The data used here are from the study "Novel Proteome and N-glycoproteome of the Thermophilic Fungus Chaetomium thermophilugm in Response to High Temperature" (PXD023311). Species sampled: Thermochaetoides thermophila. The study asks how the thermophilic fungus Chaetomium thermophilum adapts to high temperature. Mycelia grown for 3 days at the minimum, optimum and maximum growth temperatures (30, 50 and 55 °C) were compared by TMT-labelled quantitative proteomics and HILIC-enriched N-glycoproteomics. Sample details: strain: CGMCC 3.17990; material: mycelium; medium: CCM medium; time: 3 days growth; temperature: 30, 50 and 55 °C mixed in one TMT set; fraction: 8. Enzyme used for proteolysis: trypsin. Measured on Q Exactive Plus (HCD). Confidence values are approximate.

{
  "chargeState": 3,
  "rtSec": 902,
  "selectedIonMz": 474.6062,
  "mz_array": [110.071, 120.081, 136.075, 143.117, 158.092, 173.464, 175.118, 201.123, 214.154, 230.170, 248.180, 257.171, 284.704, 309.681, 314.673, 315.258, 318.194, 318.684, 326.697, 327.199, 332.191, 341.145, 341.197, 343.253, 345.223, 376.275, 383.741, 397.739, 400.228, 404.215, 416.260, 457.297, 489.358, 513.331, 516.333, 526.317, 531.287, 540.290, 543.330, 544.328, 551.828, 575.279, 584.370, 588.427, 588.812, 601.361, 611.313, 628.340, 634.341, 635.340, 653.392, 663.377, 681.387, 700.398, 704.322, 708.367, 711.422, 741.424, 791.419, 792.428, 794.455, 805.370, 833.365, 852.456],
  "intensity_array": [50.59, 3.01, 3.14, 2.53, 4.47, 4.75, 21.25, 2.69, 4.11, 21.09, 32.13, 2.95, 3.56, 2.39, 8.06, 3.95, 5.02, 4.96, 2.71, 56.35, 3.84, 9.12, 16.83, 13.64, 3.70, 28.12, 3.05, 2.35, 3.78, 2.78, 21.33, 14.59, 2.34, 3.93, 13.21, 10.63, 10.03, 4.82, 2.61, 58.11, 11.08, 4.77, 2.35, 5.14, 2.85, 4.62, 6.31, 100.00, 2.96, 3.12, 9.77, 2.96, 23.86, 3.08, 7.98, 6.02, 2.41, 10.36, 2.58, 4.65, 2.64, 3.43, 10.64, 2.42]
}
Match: [TMT6plex]-INSHLPDQIR [near certain, 99%]
Chemical formula: C59[13C]4H105N18[15N]O18
Calculated monoisotopic mass: 1420.7990 Da
Mass error: -1.5 ppm
Intensity explained: 62%
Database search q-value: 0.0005
Protein: tRNA pseudouridine synthase 1 (CTHT_0021520, G0S3J9)
Protein positions: 212-221
Precursor neutral mass: 1420.797 Da
Order not shown by the fragments: Q8-I9
Assignments: {"y5": 628.340, "b3": 544.328, "imm. H": 110.071, "b4": 681.387, "y3": 416.260, "y1": 175.118, "intact tag": 230.170, "b4(2+)": 341.197, "b2": 457.297, "b1": 343.253, "a3": 516.333, "b3-H2O": 526.317, "y6": 741.424, "y4": 531.287, "a4": 653.392, "int(PDQ)": 341.145, "y5(2+)": 314.673, "y5-NH3": 611.313, "y1-NH3": 158.092, "a1": 315.258, "b4-H2O(2+)": 332.191, "b4-H2O": 663.377, "b5(2+)": 397.739}